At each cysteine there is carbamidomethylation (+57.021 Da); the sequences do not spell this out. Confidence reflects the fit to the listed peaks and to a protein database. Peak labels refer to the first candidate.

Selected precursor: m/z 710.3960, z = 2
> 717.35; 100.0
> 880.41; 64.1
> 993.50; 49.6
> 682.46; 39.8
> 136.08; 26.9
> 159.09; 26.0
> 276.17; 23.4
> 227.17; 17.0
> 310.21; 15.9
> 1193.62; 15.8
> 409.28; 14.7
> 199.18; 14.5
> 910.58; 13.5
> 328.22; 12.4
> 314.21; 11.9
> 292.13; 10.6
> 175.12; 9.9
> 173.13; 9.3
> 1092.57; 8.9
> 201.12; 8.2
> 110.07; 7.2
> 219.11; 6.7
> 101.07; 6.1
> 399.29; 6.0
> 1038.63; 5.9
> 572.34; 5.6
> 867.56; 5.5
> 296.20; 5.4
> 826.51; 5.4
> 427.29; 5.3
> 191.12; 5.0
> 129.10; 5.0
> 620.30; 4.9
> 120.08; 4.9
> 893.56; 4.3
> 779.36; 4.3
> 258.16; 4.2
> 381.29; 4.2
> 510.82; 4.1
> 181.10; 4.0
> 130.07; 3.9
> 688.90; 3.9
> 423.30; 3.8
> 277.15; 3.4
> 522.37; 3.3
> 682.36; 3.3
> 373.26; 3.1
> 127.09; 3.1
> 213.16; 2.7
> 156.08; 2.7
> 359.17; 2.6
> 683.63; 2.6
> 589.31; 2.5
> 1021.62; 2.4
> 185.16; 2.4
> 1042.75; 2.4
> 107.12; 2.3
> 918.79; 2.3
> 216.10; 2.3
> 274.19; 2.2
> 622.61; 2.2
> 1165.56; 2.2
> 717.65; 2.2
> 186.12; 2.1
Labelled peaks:
175.12 y1
276.17 y2
620.30 y6
717.35 y7
359.17 y7++
880.41 y8
993.50 y9
1092.57 y10
1193.62 y11
227.17 b2
328.22 b3
427.29 b4
258.16 y2-H2O
310.21 b3-H2O
409.28 b4-H2O
522.37 b5-H2O
199.18 a2
399.29 a4
173.13 int(TV-CO)
185.16 int(VL-CO)
201.12 int(TV)
213.16 int(VL)
277.15 int(LY)
296.20 int(LTV-H2O)
314.21 int(LTV)
136.08 Imm-Y
Assignment: LLTVLYPATGDTR [confident]
Modified residues: none; Elemental formula: C64H106N16O20; Monoisotopic mass: 1418.7769 Da; Precursor mass error: +0.4 ppm; Bonds covered: 8 of 12; Precursor neutral mass: 1418.777 Da

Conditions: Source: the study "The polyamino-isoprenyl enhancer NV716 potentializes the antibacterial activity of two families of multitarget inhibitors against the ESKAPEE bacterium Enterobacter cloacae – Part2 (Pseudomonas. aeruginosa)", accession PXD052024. The origin of the sample is Pseudomonas aeruginosa BWHPSA046. Conditions of this sample: strain: PAO1; material: total cell lysate; extract: streptavidin enrichment of desthiobiotin-clicked proteins. Digestion of the proteins employed trypsin. Acquisition was done on Q Exactive Plus. Fragments with a clear isotope pattern were recalculated as singly charged ions.